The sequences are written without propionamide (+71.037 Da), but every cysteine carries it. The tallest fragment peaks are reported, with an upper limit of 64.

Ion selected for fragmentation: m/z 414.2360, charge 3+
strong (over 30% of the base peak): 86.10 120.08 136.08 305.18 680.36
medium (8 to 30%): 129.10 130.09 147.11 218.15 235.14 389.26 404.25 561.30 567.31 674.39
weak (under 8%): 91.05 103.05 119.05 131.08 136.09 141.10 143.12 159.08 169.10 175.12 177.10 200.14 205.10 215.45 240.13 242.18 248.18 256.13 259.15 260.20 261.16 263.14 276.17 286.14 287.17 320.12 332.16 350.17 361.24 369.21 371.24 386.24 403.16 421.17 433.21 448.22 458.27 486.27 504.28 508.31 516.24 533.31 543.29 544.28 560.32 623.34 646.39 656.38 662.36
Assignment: KFLDGIYVSAK
Match confidence: confident, 99%
Error: -0.1 ppm
Bonds covered: 9 of 10
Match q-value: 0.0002
Protein: Large ribosomal subunit protein uL6 alpha-beta domain-containing protein (PANT1444_LOCUS13911, A0A7S0HTH0)
Identified fragments: 86.10 is immonium L/I | 120.08 is immonium F | 129.10 is y1-H2O | 130.09 is y1-NH3 | 131.08 is internal SA-CO | 136.08 is immonium Y | 147.11 is y1 | 159.08 is internal SA | 200.14 is y2-H2O | 218.15 is y2 | 235.14 is internal YV-CO | 248.18 is a2 | 259.15 is b2-NH3 | 261.16 is internal FL | 263.14 is internal YV | 276.17 is b2 | 286.14 is internal LDG | 287.17 is y3-H2O | 305.18 is y3 | 332.16 is internal YVS-H2O | 350.17 is internal YVS | 369.21 is y7++ | 386.24 is y4-H2O | 389.26 is b3 | 404.25 is y4 | 433.21 is internal FLDG | 486.27 is b4-H2O | 504.28 is b4 | 533.31 is a5 | 543.29 is b5-H2O | 561.30 is b5 | 567.31 is y5 | 646.39 is a6 | 656.38 is b6-H2O | 674.39 is b6

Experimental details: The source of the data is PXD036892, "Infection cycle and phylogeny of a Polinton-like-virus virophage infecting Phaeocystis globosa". Experimental condition: method: Q Exactive HF. enzyme=trypsin. The spectra were recorded with HCD fragmentation.